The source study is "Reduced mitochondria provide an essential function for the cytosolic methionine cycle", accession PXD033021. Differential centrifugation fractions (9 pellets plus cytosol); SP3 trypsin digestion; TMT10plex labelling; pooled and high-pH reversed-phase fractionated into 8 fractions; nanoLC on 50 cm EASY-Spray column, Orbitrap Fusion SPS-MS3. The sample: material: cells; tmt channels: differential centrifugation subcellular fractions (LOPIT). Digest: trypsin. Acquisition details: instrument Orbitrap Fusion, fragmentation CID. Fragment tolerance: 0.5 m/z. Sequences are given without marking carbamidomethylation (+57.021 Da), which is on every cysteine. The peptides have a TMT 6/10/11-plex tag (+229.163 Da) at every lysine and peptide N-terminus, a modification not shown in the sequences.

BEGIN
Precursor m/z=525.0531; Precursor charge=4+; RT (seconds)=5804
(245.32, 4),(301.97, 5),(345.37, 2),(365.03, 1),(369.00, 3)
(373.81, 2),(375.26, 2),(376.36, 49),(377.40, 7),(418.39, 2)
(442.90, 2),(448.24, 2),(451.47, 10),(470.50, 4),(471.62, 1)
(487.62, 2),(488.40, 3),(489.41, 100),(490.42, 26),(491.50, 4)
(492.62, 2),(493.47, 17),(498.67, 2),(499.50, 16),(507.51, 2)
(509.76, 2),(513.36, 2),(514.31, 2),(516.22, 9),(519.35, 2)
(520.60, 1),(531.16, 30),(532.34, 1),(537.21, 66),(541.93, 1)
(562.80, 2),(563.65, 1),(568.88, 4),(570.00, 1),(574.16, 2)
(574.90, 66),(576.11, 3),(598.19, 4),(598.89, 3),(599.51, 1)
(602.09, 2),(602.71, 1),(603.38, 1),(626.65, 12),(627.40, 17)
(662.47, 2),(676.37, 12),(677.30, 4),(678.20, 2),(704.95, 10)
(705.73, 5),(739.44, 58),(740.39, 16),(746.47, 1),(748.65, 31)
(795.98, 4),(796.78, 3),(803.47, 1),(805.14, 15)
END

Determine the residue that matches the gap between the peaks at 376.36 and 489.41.
The distance between the peaks is 113.05, which fits the residue mass of leucine or isoleucine (L/I), 113.08.

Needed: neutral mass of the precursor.
The value is 2096.183 Da, the product of (m/z − 1.00728) and 4.

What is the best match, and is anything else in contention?
VNVGHMEGAAGVGSIIK
Conf.: 99%

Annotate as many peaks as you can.
376.36 is y1; 489.41 is y2; 245.32 is y2^2; 301.97 is y3^2; 373.81 is y5^2; 562.80 is b9^2; 626.65 is b11^2; 676.37 is b12^2; 704.95 is b13^2; 748.65 is b14^2; 805.14 is b15^2; 739.44 is b14-18^2; 377.40 is y1 isotope; 490.42 is y2 isotope

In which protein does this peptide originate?
Narbonolide/10-deoxymethynolide synthase PikA1 (PAPYR_8948, A0ABQ8U9J5), residues 11996 to 12012.

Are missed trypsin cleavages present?
Zero.

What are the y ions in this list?
y1, y2, y3 and y5.